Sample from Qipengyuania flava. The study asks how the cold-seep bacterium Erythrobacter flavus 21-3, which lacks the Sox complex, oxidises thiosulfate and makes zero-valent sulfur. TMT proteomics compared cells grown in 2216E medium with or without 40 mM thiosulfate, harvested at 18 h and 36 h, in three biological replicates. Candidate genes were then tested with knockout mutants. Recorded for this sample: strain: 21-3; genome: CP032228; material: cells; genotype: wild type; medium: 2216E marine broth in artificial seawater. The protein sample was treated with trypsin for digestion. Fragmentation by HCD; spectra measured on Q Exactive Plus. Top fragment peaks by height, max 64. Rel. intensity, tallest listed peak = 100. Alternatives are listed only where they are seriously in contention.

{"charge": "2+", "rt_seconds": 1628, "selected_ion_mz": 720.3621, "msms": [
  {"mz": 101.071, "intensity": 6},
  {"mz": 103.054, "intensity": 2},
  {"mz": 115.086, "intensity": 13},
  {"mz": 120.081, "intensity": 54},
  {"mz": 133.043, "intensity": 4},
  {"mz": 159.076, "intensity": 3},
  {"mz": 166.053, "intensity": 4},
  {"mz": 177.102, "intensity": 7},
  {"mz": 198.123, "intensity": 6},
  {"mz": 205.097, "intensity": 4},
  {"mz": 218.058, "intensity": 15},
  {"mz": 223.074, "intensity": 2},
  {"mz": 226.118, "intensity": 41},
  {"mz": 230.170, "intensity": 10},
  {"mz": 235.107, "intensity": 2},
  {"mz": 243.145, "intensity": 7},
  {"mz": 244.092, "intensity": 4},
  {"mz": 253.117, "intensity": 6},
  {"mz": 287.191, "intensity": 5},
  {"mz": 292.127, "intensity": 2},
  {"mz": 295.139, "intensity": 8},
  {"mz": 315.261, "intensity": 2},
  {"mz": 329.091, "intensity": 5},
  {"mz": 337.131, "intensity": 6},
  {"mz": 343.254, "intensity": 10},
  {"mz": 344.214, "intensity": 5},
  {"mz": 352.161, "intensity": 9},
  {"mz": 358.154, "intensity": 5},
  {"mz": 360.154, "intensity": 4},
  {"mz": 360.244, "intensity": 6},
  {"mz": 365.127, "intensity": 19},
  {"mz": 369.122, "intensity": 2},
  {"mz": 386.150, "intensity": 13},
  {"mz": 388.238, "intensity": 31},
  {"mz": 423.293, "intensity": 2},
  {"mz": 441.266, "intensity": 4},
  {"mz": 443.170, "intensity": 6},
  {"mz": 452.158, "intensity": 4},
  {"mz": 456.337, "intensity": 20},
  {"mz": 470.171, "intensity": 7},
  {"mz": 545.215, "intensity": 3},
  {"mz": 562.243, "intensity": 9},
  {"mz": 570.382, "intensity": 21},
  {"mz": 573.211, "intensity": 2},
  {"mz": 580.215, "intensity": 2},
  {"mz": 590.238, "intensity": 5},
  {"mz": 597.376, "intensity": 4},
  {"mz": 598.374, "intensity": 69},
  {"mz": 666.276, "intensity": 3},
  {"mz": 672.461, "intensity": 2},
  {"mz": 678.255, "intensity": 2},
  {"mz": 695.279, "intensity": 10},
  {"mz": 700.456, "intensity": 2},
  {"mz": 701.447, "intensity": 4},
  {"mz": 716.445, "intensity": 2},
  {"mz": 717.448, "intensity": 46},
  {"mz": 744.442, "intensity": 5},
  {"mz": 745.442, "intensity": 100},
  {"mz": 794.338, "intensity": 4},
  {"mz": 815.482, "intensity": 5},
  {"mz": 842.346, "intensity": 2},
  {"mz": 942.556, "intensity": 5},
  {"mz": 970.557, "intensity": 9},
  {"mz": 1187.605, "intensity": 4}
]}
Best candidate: (+229.16)-GTPLFPQC(+57.02)GFS
Confidence in the match: 99%
PTMs: a TMT 6/10/11-plex tag on the N-terminus and carbamidomethylation on C8
Chemical formula: C63[13C]4H99N14[15N]O18S
Theoretical neutral mass: 1438.7118 Da
Cleavages seen: 6 of 10
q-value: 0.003
Precursor neutral mass: 1438.710 Da
Peptide ends: one end was not made by the enzyme
Fragment ions:
* 101.07 = imm. Q
* 120.08 = imm. F
* 133.04 = imm. C(cam)
* 177.10 = GF-CO internal
* 198.12 = PQ-CO internal
* 205.10 = GF internal
* 218.06 = C(+57.02)G internal
* 226.12 = PQ internal
* 230.17 = whole tag
* 235.11 = y2-H2O
* 253.12 = y2
* 287.19 = b1
* 292.13 = y3-H2O
* 360.24 = a2
* 365.13 = C(+57.02)GF internal
* 386.15 = PQC(+57.02) internal
* 388.24 = b2
* 443.17 = PQC(+57.02)G internal
* 452.16 = y4-H2O
* 470.17 = y4
* 570.38 = a4
* 580.22 = y5-H2O
* 590.24 = PQC(+57.02)GF internal
* 598.37 = b4
* 678.26 = y6-NH3
* 695.28 = y6
* 717.45 = a5
* 745.44 = b5
* 842.35 = y7
* 942.56 = a7
* 970.56 = b7
* 1187.61 = b9